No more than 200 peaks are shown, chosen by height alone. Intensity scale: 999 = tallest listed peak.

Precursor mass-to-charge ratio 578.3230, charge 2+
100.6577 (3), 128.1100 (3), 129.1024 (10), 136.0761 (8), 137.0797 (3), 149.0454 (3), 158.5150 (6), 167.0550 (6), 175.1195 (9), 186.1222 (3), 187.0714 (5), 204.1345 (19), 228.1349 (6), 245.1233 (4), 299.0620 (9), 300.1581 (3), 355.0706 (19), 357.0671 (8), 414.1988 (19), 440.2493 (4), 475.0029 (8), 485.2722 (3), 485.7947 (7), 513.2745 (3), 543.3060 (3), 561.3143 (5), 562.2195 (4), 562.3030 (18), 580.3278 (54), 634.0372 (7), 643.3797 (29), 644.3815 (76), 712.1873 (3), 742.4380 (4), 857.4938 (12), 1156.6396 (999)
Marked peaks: 204.1345 y2, 643.3797 y6, 742.4380 y7, 187.0714 b2, 300.1581 b3, 414.1988 b4, 513.2745 b5, 129.1024 y1-H2O, 186.1222 y2-H2O, 485.2722 a5
Ranked matches:
1) ADLNVPVKDGK, probability 0.90
PTMs: none; Chemical formula: C50H86N14O17; Bonds covered: 5 of 10; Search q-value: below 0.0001; Protein match: Phosphoglycerate kinase (pgk, Q8XD03); Location: 20-30; Taxon: Escherichia coli; Neutral mass: 1154.631 Da; Residues the ladder does not order: A1-D2, P6-D9, G10-K11

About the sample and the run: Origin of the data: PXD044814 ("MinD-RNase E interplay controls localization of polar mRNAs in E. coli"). Material from Escherichia coli was analysed. The study asks which proteins localize E. coli mRNAs to the cell poles. Polar transcripts tagged with MS2 binding sites, or an untagged binding-site control, were expressed in a minicell-producing strain. Proteins bound to MS2-GFP were pulled down from purified minicells with anti-GFP and identified by LC-MS/MS. Minicells purified and lysed; anti-GFP pull-down of MS2-GFP-bound mRNA-protein complexes; on-bead trypsin digestion, C18 stage tips; nano-UPLC (Easy-nLC1000) 240-min gradient on Q Exactive Plus, HCD; MaxQuant/Perseus analysis. Proteins were cut into peptides with trypsin. The experiment used Q Exactive Plus as its mass spectrometer. Peaks come from MaxQuant's processed lists, in which most multiply charged fragments are given as 1+.